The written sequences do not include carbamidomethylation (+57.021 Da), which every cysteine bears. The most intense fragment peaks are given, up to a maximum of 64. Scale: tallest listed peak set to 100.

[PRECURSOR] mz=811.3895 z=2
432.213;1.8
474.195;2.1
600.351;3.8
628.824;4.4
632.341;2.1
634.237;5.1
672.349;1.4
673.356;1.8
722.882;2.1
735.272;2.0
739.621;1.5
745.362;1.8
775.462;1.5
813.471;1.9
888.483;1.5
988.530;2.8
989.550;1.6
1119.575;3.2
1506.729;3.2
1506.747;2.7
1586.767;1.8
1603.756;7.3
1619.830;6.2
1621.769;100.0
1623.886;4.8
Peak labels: 988.530 y9+, 1119.575 y10+ +M, 628.824 y11++ +H, 672.349 y12++ +S, 1506.729 y13+ +Y, 634.237 b5+, 735.272 b6+ +T, 745.362 y13-NH3++
Putative peptide: DYSHMTNDLVSAIR (90%)
Monoisotopic mass: 1620.7566 Da | Explained intensity: 14% | Backbone bonds with an ion: 6 of 13 | Measured neutral mass: 1620.764 Da

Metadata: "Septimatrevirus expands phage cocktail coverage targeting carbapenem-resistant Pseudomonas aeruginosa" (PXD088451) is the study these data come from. Digest: trypsin. Instrument of acquisition: timsTOF HT.